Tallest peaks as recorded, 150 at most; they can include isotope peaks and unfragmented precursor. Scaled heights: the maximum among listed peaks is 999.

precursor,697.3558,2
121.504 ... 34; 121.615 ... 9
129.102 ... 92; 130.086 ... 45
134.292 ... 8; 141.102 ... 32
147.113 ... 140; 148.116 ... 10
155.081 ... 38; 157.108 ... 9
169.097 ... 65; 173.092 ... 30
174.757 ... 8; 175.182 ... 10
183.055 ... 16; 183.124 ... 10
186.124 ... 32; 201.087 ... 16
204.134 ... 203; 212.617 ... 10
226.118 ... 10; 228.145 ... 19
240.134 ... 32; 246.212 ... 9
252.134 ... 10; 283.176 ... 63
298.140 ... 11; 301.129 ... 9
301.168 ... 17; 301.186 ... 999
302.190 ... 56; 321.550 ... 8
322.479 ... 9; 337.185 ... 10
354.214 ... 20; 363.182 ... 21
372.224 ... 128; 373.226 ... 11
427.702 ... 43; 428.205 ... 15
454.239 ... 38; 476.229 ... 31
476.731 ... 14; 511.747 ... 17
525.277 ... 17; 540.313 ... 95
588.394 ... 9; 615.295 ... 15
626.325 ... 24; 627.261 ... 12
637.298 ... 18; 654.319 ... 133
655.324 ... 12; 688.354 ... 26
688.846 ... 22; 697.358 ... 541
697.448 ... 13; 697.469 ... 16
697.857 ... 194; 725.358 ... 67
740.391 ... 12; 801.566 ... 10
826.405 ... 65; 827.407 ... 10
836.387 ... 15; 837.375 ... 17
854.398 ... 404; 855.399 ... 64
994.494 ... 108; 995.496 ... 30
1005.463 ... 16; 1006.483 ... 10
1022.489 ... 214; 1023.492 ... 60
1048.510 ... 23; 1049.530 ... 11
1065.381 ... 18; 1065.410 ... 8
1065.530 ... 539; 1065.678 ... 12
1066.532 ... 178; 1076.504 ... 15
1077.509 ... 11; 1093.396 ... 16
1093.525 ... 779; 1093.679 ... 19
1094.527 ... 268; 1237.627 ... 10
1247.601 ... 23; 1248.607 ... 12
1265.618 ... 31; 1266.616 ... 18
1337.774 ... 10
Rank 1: RAPEAEAEPAAPGK [confident]
PTMs: none
Calculated monoisotopic mass: 1392.6997 Da
Intensity explained: 94%
Bonds covered: 11 of 13
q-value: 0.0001
Observed mass: 1392.697 Da
Stretches of unproven order: R1-A2, P3-E4
Labelled peaks: y3 = 301.186; b11 = 1093.525; precursor^2+ = 697.358; a11 = 1065.530; b8 = 854.398; b11 iso1 = 1094.527; b10 = 1022.489; y2 = 204.134; precursor^2+ iso1 = 697.857; a11 iso1 = 1066.532; y1 = 147.113; b6 = 654.319; y4 = 372.224; a10 = 994.494; y6 = 540.313; y1-18 = 129.102; b7 = 725.358; a8 = 826.405; int. AP = 169.097; b8 iso1 = 855.399; y3-18 = 283.176; b10 iso1 = 1023.492; y3 iso1 = 302.190; y1-17 = 130.086; b8^2+ = 427.702; b4 = 454.239; int. PG = 155.081; int. PAA = 240.134; int. AP-28 = 141.102; y2-18 = 186.124; b9^2+ = 476.229; int. EA-28 = 173.092; a10 iso1 = 995.496; precursor-18^2+ = 688.354; a6 = 626.325; b13 = 1247.601; precursor-17^2+ = 688.846; b7^2+ = 363.182; y4-18 = 354.214; b2 = 228.145; b6-17 = 637.298; b8-17 = 837.375; b10^2+ = 511.747; b5 = 525.277; int. EA = 201.087; b10-17 = 1005.463; b8-18 = 836.387; b8^2+ iso1 = 428.205; b13-18^2+ = 615.295; b11-17 = 1076.504; b9^2+ iso1 = 476.731; b13 iso1 = 1248.607; int. PEAEAE = 627.261; b6 iso1 = 655.324; y8 = 740.391; b11-17 iso1 = 1077.509; y4 iso1 = 373.226; int. APE = 298.140; y1 iso1 = 148.116; int. APG = 226.118; int. PAAP = 337.185; a8 iso1 = 827.407

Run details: Derived from Marchantia polymorpha. The proteins were cleaved with trypsin. Run on Orbitrap Exploris 480, fragmented with HCD.